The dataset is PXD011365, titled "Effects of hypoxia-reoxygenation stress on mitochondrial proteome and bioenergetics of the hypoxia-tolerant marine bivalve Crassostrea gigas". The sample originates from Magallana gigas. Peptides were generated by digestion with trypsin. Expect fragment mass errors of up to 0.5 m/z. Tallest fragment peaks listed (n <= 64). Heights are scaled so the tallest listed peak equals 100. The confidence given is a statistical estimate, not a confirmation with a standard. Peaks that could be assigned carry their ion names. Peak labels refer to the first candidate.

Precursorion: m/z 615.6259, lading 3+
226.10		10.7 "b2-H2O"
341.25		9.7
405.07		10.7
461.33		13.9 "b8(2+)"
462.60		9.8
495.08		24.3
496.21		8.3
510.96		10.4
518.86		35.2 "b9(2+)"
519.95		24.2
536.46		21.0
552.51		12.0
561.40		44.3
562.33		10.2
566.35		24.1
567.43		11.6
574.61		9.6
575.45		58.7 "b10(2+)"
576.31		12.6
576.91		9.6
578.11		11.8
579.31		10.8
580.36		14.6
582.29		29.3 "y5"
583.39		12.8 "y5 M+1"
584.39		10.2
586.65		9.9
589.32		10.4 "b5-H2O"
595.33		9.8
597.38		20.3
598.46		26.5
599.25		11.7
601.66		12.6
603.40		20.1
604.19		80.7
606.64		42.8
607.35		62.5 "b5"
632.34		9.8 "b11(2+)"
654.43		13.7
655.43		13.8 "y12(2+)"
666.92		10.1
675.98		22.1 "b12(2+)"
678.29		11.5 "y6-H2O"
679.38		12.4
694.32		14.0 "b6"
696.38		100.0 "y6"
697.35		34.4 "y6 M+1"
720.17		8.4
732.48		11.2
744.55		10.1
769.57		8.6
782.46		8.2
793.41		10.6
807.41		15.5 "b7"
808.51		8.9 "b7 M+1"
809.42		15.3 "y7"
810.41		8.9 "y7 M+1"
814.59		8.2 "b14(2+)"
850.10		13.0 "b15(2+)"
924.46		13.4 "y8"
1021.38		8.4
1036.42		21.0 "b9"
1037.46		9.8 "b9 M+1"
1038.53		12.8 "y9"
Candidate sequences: {"DKYEASLNDLNSYNAK": "almost certain, 99%"}
Formula: C79H121N21O30
Explained intensity: 47%
Bonds covered: 11 of 15
Measured neutral mass: 1843.856 Da